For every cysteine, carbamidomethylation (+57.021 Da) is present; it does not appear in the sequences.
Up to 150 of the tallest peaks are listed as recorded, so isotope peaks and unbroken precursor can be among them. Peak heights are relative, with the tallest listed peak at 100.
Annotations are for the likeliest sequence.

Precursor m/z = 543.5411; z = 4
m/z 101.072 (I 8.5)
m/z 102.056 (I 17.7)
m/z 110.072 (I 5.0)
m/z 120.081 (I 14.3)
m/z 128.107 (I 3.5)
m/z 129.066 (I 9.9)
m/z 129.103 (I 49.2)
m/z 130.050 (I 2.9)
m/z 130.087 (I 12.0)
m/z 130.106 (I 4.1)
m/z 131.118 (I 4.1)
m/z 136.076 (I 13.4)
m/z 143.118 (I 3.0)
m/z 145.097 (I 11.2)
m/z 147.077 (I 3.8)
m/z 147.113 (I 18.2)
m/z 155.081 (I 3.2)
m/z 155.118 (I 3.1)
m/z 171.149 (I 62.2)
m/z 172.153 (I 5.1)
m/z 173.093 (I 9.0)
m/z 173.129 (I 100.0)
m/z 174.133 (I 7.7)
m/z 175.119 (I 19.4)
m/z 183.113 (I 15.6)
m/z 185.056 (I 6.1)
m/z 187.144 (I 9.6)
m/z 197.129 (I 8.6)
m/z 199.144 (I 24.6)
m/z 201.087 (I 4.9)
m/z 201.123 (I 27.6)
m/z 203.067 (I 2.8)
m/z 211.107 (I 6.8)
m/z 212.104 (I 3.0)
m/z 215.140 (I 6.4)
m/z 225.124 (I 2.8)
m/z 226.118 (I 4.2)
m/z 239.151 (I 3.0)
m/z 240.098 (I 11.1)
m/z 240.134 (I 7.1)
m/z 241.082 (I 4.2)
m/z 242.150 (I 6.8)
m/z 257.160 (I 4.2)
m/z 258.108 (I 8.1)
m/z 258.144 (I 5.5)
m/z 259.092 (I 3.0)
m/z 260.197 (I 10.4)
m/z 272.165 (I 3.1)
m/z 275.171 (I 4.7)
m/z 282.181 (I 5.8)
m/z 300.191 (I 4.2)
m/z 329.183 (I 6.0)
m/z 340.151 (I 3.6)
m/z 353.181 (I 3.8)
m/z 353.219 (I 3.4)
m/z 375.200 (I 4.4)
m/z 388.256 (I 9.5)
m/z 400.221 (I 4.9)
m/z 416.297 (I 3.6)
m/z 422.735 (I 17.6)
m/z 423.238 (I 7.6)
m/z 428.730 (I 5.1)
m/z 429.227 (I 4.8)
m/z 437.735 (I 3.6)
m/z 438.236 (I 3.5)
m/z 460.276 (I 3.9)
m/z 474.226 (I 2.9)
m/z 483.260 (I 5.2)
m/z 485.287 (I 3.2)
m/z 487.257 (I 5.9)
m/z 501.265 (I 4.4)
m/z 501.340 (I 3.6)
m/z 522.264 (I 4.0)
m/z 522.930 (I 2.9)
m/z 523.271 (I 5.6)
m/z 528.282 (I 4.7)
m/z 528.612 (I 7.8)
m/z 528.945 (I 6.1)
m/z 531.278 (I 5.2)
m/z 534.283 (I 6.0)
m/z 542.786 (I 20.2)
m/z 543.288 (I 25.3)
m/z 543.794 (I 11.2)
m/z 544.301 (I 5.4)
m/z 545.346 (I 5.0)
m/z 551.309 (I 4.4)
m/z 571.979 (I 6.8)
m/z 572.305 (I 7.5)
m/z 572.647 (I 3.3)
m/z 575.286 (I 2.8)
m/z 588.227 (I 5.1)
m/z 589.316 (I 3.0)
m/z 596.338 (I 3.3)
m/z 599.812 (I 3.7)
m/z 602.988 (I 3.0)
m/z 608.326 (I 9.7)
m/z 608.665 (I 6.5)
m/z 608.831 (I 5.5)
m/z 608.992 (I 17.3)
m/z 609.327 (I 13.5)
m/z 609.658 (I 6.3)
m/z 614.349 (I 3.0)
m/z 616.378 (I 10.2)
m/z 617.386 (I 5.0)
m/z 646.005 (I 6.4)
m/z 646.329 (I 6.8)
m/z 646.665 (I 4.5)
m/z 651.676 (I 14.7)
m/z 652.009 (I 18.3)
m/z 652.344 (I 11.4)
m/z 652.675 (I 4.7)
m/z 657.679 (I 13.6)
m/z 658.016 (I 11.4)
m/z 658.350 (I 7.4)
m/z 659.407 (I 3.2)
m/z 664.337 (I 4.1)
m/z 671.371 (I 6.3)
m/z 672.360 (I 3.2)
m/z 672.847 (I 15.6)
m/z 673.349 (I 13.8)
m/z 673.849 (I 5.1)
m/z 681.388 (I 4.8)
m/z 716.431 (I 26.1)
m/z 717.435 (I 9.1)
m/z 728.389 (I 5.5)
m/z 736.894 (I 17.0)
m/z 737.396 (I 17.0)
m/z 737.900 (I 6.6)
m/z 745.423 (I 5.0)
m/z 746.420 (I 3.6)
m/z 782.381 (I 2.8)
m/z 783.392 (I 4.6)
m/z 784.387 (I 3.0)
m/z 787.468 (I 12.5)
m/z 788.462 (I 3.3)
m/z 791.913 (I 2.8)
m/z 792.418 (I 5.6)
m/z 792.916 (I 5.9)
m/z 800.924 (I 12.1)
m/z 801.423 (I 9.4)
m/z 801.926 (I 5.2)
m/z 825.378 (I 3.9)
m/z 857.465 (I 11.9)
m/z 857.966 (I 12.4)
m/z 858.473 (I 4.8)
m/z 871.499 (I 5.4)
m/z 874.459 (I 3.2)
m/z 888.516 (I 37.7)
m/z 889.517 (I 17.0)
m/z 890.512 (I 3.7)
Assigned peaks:
Q immonium	101.07
E immonium	102.06
a2+	173.13
a2+ isotope	174.13
y1+	175.12
b2-H2O+	183.11
b2+	201.12
y3+	375.20
b10+++	400.22
y7++	422.74
y7++ isotope	423.24
y8++	487.26
y13+++	534.28
y9++	551.31
y14+++	571.98
y10-NH3++	599.81
y10++	608.33
y10++ isotope	608.83
y16+++	657.68
y16+++ isotope	658.02
y16+++ 2nd isotope	658.35
y11++	672.85
y11++ isotope	673.35
y11++ 2nd isotope	673.85
y12++	736.89
y12++ isotope	737.40
y12++ 2nd isotope	737.90
y13-H2O++	791.91
y13-NH3++	792.42
y13-NH3++ isotope	792.92
y13++	800.92
y13++ isotope	801.42
y13++ 2nd isotope	801.93
y14++	857.47
y14++ isotope	857.97
y14++ 2nd isotope	858.47
Assignment: SLEQLQKENKELRAEAER - secure
Modified residues: none
Molecular formula: C90H155N29O33
Theoretical neutral mass: 2170.1342 Da
Precursor error: +0.5 ppm
Intensity explained: 33%
Cleavages seen: 11 of 17
Source protein: Nuclear mitotic apparatus protein 1 (NUMA1, Q14980)
Location: 1637-1654
Protein's organism: Homo sapiens
Observed mass: 2170.135 Da

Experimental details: In terms of species, the sample is from Homo sapiens. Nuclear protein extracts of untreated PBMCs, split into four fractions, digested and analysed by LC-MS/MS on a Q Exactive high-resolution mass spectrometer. Protease used: trypsin. For these spectra the fragmentation method was HCD.